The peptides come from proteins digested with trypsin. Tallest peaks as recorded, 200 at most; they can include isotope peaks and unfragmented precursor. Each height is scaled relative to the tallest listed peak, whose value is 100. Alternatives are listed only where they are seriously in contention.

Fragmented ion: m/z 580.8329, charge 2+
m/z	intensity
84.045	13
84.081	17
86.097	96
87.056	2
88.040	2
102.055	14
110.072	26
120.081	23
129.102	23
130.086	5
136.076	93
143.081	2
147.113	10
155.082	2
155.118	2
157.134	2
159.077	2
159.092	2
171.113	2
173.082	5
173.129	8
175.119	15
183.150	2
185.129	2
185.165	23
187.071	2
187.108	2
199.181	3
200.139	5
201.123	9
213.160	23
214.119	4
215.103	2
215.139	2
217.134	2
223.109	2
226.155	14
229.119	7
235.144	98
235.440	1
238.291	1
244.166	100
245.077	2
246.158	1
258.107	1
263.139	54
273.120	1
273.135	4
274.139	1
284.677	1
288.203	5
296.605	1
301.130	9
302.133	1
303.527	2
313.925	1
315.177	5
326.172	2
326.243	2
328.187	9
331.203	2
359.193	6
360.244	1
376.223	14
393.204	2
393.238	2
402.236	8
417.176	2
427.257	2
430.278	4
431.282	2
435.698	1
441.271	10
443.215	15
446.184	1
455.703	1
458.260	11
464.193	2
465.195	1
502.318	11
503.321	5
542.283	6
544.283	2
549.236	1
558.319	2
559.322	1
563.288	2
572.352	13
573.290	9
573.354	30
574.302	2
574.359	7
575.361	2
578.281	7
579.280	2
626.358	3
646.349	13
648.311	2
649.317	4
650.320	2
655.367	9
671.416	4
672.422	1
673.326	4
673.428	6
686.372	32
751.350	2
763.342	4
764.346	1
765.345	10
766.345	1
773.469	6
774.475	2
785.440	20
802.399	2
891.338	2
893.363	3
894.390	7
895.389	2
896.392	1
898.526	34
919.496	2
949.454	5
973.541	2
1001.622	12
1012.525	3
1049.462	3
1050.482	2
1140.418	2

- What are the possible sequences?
  YVIVLDVDPK [99%]

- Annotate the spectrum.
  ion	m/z
K-17 immonium	84.081
L/I immonium	86.097
D immonium	88.040
y1-18	129.102
y1-17	130.086
Y immonium	136.076
y1	147.113
internal VI-28	185.165
internal DV-28	187.108
internal LD-28	201.123
internal VI	213.160
internal DV	215.103
y2-18	226.155
internal LD	229.119
a2	235.144
y2	244.166
b2	263.139
internal IVL	326.243
internal VLD	328.187
y3	359.193
b3	376.223
internal VLDV	427.257
internal IVLD	441.271
internal LDVD	443.215
y4	458.260
y5	573.290
y6	686.372
y7	785.440
y8	898.526

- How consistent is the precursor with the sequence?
  The error is +2.0 ppm relative to the theoretical m/z of 580.8317.

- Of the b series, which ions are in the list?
  b2 and b3.